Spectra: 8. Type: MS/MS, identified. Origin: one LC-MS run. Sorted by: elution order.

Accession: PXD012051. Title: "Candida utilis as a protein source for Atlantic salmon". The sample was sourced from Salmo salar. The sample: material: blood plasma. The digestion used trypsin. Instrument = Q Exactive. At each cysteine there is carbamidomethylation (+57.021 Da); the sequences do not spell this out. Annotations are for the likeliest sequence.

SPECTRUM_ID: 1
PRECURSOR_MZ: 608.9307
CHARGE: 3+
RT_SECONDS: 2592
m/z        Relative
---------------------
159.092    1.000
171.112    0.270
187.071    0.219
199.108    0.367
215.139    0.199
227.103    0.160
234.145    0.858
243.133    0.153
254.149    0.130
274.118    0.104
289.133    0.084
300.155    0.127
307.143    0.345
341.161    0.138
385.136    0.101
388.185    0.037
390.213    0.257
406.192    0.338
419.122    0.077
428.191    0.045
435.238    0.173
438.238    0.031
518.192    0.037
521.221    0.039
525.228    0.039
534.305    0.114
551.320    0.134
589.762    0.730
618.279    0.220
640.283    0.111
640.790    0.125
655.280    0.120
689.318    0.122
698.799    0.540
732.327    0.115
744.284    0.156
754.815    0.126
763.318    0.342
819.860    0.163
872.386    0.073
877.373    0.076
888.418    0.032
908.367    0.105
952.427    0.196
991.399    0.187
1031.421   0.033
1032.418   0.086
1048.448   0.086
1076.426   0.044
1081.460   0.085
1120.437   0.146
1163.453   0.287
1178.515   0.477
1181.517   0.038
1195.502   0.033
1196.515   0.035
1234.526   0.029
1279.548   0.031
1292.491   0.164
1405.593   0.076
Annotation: 234.145 is y2, 406.192 is y4, 521.221 is y5, 618.279 is y6, 888.418 is y8, 1048.448 is y9, 1195.502 is y10, 655.280 is y11²⁺, 698.799 is y12²⁺, 763.318 is y13²⁺, 819.860 is y14²⁺, 877.373 is y15²⁺, 187.071 is b2, 300.155 is b3, 388.185 is y4-H2O, 1031.421 is y9-NH3, 754.815 is y13-NH3²⁺, 385.136 is internal-PDGD, 1196.515 is y10 isotope
Peptide: ADLESNFCRNPDGDSK (almost certain, 99%)
Mods: only the fixed ones | Backbone bonds with an ion: 12 of 15 | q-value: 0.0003 | Measured neutral mass: 1823.770 Da | Residues the ladder does not order: R9-N10, G13-D14, S15-K16

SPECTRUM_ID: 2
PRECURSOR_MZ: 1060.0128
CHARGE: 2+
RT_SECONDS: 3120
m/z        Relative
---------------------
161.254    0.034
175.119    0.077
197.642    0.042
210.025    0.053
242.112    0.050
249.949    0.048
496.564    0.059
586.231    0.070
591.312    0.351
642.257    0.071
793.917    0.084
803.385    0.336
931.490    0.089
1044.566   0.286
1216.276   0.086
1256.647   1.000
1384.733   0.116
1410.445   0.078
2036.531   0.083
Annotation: 175.119 is y1, 591.312 is y5, 803.385 is y7, 931.490 is y8, 1044.566 is y9, 1256.647 is y11, 1384.733 is y12, 793.917 is y14²⁺, 586.231 is b6-H2O
Peptide: GSCVEAMKPDIKPDSLSER (highly likely, 90%)
Mods: only the fixed ones | Backbone bonds with an ion: 8 of 18 | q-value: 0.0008 | Measured neutral mass: 2118.011 Da | Residues the ladder does not order: G1-E5, A6-M7, P9-D10, P13-D14, S15-E18

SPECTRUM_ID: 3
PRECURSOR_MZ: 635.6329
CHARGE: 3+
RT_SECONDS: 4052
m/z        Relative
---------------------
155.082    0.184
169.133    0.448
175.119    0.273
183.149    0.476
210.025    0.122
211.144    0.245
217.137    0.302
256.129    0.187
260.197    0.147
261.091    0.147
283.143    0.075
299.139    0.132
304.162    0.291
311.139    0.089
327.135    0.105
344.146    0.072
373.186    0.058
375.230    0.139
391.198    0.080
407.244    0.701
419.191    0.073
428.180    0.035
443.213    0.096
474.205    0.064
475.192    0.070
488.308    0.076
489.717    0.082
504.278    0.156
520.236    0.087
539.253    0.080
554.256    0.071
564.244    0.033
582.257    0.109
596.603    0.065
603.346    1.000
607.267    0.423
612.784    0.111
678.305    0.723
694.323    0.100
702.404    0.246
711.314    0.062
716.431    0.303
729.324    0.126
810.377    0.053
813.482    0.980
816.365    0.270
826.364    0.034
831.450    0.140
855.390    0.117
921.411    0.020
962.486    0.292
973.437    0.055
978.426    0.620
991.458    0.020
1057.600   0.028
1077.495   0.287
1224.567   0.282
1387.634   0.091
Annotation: 175.119 is y1, 304.162 is y2, 520.236 is y4, 607.267 is y5, 678.305 is y6, 978.426 is y8, 489.717 is y8²⁺, 1077.495 is y9, 539.253 is y9²⁺, 1224.567 is y10, 612.784 is y10²⁺, 1387.634 is y11, 694.323 is y11²⁺, 826.364 is y13²⁺, 810.377 is b7-H2O, 169.133 is a2, 256.129 is internal-PGT, 419.191 is internal-PGTY, 428.180 is internal-TYY, 474.205 is internal-YYF, 582.257 is internal-PGTYY, 729.324 is internal-PGTYYF
Peptide: VPGTYYFVYHASSEER (almost certain, 99%)
Mods: none | Backbone bonds with an ion: 10 of 15 | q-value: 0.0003 | Measured neutral mass: 1903.877 Da | Residues the ladder does not order: V1-G3, T4-Y5, Y9-H10, S13-E14

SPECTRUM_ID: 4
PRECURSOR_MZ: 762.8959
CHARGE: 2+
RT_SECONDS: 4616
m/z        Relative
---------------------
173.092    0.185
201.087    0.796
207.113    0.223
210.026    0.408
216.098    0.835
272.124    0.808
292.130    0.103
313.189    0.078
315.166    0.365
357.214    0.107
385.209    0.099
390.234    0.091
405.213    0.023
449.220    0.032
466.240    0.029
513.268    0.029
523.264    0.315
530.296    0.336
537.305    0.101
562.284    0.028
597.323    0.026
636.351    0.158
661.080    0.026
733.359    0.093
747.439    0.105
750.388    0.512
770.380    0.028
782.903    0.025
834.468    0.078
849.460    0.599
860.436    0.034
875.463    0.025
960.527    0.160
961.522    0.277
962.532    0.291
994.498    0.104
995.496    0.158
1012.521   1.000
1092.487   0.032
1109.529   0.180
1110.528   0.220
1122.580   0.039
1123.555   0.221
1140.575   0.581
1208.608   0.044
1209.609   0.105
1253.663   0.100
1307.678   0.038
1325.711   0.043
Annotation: 466.240 is y3, 523.264 is y4, 636.351 is y5, 750.388 is y6, 849.460 is y7, 1012.521 is y8, 1140.575 is y9, 1253.663 is y10, 201.087 is b2, 272.124 is b3, 385.209 is b4, 513.268 is b5, 449.220 is y3-NH3, 733.359 is y6-NH3, 995.496 is y8-NH3, 1123.555 is y9-NH3, 562.284 is y9-NH3²⁺, 1307.678 is y11-NH3, 173.092 is a2, 357.214 is a4, 292.130 is internal-QY, 313.189 is internal-ALQ, 405.213 is internal-LQY
Peptide: AEALQYVNLGYQR (almost certain, 99%)
Mods: none | Backbone bonds with an ion: 9 of 12 | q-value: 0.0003 | Measured neutral mass: 1523.777 Da | Residues the ladder does not order: A1-E2, Y11-R13

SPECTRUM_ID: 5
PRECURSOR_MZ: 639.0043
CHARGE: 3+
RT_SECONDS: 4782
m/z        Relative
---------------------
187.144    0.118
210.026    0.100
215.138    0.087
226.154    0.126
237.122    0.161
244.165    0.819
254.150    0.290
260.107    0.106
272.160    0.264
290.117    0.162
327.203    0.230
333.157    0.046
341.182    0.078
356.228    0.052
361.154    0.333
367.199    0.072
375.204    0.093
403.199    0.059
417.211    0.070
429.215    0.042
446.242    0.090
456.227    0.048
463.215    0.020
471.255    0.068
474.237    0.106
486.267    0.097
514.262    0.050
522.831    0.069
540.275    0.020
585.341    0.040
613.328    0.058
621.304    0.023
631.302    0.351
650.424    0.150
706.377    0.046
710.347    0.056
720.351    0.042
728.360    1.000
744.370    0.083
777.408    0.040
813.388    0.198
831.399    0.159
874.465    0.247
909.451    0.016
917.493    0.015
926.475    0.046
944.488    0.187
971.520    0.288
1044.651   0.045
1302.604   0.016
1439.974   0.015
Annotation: 244.165 is y2, 706.377 is y6, 777.408 is y7, 874.465 is y8, 971.520 is y9, 486.267 is y9²⁺, 356.228 is b3, 471.255 is b4, 744.370 is b6, 831.399 is b7, 944.488 is b8, 226.154 is y2-H2O, 341.182 is y3-H2O, 813.388 is b7-H2O, 926.475 is b8-H2O, 361.154 is internal-CLS, 367.199 is internal-PPAT, 417.211 is internal-PATF, 463.215 is internal-TFVD, 474.237 is internal-CLSL, 514.262 is internal-PPATF
Peptide: KQVDCLSLPPATFVDPK (almost certain, 99%)
Mods: only the fixed ones | Backbone bonds with an ion: 9 of 16 | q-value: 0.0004 | Measured neutral mass: 1913.991 Da | Residues the ladder does not order: K1-V3, C5-L6, T12-D15, P16-K17

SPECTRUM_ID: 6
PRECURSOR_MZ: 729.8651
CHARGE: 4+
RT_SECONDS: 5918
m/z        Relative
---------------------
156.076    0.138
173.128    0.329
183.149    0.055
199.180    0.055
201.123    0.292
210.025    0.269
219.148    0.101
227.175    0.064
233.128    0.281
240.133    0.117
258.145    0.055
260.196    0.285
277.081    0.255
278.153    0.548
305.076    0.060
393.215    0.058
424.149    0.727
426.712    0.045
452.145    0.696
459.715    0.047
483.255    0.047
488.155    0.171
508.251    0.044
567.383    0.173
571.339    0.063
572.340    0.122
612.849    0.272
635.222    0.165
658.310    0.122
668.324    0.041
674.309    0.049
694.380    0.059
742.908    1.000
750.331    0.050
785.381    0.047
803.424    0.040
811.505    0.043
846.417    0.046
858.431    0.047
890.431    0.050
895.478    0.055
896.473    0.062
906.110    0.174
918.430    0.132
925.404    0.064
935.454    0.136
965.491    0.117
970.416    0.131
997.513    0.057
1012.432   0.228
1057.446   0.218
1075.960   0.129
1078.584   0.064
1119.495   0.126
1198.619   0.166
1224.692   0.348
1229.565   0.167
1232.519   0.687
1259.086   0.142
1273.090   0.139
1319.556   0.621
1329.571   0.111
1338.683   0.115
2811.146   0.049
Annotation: 260.196 is y2, 567.383 is y5, 811.505 is y7, 1224.692 is y10, 612.849 is y10²⁺, 694.380 is y11²⁺, 742.908 is y12²⁺, 906.110 is y22³⁺, 201.123 is b2, 258.145 is b3, 240.133 is b3-H2O, 173.128 is a2, 658.310 is internal-PCRPF, 674.309 is internal-PYPCR
Peptide: LSGYSYRVEDFDPYPCRPFPPIIK (highly likely, 90%)
Mods: only the fixed ones | Backbone bonds with an ion: 8 of 23 | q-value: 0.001 | Measured neutral mass: 2915.431 Da | Residues the ladder does not order: L1-S2, Y4-D12, P15-R17, P18-F19, P20-I22, I23-K24

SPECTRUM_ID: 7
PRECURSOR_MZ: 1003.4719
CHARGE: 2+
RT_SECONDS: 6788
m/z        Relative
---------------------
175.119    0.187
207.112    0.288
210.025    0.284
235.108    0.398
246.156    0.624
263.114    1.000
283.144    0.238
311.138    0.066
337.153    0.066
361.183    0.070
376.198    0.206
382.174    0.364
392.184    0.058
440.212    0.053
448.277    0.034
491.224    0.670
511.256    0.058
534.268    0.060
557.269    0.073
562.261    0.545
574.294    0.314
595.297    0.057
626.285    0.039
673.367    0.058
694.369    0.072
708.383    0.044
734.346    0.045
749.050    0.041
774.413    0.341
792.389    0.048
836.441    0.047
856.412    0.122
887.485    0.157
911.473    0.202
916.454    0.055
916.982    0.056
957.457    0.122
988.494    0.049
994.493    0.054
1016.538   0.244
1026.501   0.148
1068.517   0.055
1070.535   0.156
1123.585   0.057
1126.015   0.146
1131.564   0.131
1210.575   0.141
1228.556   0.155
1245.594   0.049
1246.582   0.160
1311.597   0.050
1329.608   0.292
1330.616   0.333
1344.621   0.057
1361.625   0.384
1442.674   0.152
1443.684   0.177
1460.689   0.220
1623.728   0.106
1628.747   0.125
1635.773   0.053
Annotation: 175.119 is y1, 246.156 is y2, 361.183 is y3, 574.294 is y5, 673.367 is y6, 774.413 is y7, 887.485 is y8, 1016.538 is y9, 1131.564 is y10, 1246.582 is y11, 1361.625 is y12, 1460.689 is y13, 1623.728 is y14, 235.108 is b2, 382.174 is b3, 557.269 is y5-NH3, 1228.556 is y11-H2O, 1442.674 is y13-H2O, 1443.684 is y13-NH3, 207.112 is a2, 283.144 is internal-FY-CO, 311.138 is internal-FY
Peptide: SFFYVDDDELTVNVDAR picked at isotope +1 (highly likely, 90%)
Mods: none | Backbone bonds with an ion: 14 of 16 | Measured neutral mass: 2004.929 Da (M+1 peak) | Residues the ladder does not order: S1-F2, N13-V14

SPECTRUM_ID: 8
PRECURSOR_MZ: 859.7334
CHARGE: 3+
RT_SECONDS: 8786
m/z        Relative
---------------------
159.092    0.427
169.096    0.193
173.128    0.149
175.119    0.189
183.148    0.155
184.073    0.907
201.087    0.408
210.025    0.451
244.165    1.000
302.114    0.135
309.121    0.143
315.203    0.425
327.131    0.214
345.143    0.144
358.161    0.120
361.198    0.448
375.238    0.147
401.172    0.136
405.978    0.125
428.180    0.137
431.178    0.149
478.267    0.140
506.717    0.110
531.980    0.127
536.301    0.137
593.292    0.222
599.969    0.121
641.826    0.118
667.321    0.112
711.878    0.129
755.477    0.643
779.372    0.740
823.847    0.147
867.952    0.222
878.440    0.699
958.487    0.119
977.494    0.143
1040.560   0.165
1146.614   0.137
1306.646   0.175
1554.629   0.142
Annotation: 244.165 is y2, 315.203 is y3, 478.267 is y4, 593.292 is y5, 779.372 is y6, 878.440 is y7, 977.494 is y8, 1306.646 is y11, 345.143 is b3, 327.131 is b3-H2O, 169.096 is internal-AP, 201.087 is internal-AE, 302.114 is internal-WD, 358.161 is internal-EEV, 428.180 is internal-TYY, 159.092 is immonium W
Peptide: ESQEWTYYIAAEEVVWDYAPK (highly likely, 90%)
Mods: none | Backbone bonds with an ion: 9 of 20 | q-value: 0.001 | Measured neutral mass: 2576.178 Da | Residues the ladder does not order: E1-Q3, E4-A10, A11-E13, P20-K21